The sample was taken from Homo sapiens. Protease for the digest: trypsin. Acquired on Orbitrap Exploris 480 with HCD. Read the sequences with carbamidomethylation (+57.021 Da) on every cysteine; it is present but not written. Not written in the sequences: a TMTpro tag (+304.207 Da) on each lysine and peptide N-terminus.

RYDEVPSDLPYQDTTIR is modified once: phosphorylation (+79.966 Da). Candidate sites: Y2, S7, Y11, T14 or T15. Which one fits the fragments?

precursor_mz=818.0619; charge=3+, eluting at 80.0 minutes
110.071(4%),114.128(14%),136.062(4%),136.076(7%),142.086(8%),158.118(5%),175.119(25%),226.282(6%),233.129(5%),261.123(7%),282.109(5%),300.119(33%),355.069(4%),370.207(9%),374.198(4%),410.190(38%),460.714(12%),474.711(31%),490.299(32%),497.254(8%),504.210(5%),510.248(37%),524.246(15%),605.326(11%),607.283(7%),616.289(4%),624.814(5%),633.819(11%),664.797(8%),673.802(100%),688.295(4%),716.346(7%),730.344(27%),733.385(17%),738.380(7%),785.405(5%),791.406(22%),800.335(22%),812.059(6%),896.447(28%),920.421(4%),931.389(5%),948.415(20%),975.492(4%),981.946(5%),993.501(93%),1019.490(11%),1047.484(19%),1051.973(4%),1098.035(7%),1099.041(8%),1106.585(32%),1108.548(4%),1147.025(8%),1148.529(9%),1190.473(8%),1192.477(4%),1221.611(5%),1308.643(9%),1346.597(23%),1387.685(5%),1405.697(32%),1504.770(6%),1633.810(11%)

The site is Y2: RY[Phospho]DEVPSDLPYQDTTIR. The ion evidence from b3²⁺ at 410.190, b4²⁺ at 474.711 and y12 at 1405.697 matches a modified Y2 and not a modification on S7. What is seen for b3²⁺ at 410.190, b8²⁺ at 673.802 and y8 at 993.501 fits Y2 and does not fit Y11. b3²⁺ at 410.190, b8²⁺ at 673.802 and y8 at 993.501: consistent with Y2, not with T14.

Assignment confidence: very strong
Interpreted peaks: 136.076 [imm. Y], 175.119 [y1], 233.129 [int(PY-CO)], 261.123 [int(PY)], 282.109 [int(PSD-H2O)], 300.119 [int(PSD)], 410.190 [b3²⁺], 474.711 [b4²⁺], 490.299 [y4], 497.254 [y8²⁺], 504.210 [int(PYQD)], 524.246 [b5²⁺], 605.326 [y5], 607.283 [b7-H2O²⁺], 616.289 [b7²⁺], 664.797 [b8-H2O²⁺], 673.802 [b8²⁺], 730.344 [b9²⁺], 733.385 [y6], 785.405 [prec-H3PO4³⁺], 812.059 [prec-H2O³⁺], 896.447 [y7], 920.421 [a4], 931.389 [b4-NH3], 948.415 [b4], 975.492 [y8-H2O], 981.946 [b13²⁺], 993.501 [y8], 1019.490 [a5], 1047.484 [b5], 1106.585 [y9], 1221.611 [y10], 1308.643 [y11], 1346.597 [b8], 1387.685 [y12-H2O], 1405.697 [y12], 1504.770 [y13], 1633.810 [y14]